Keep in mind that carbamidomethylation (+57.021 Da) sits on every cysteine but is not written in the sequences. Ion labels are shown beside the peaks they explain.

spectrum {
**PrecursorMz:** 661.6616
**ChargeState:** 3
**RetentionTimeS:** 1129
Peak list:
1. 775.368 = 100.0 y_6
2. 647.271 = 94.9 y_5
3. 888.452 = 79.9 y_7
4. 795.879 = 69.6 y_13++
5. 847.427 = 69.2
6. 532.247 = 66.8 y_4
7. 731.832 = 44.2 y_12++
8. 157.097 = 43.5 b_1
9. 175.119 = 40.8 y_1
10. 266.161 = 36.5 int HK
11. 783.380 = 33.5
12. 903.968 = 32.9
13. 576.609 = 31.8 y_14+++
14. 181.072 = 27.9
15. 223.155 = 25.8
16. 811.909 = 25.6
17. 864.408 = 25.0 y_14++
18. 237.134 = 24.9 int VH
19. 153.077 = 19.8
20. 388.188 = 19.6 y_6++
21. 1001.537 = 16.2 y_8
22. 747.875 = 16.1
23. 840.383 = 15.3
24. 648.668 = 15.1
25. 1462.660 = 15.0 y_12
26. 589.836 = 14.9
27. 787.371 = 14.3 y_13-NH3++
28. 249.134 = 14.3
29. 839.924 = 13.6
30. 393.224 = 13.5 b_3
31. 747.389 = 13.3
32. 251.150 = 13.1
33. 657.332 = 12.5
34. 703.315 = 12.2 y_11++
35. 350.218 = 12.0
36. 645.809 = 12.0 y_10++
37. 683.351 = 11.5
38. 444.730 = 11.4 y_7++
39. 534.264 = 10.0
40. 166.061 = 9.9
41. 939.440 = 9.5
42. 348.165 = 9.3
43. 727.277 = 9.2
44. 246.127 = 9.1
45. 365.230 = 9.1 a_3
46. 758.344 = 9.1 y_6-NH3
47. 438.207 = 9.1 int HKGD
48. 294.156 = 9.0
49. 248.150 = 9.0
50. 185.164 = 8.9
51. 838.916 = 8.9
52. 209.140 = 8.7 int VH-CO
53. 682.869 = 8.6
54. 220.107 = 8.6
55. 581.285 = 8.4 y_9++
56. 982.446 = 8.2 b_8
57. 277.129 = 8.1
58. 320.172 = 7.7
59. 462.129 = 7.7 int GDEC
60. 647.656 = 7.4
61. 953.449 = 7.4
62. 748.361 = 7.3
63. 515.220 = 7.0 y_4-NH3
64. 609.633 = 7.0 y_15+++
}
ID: (carb)-IVHKGDECILKDNNER (99%)
Mods: carbamylation on the N-terminus | Chemical formula: C81H135N27O29S | Calculated monoisotopic mass: 1981.9640 Da | Error: -0.5 ppm | Intensity explained: 61% | Protein: Desmoplakin (DSP, P15924) | Location: 475-490 | Observed mass: 1981.963 Da

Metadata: The sample comes from Homo sapiens. Experimental condition: material: lung tissue; clinical group: lung squamous cell carcinoma tumor; method: label-free LC-MS/MS, Q Exactive, basic reversed-phase fractionation; fraction: bRPLC fraction 05. Peptides were produced with trypsin as the protease. Which fragmentation method? HCD.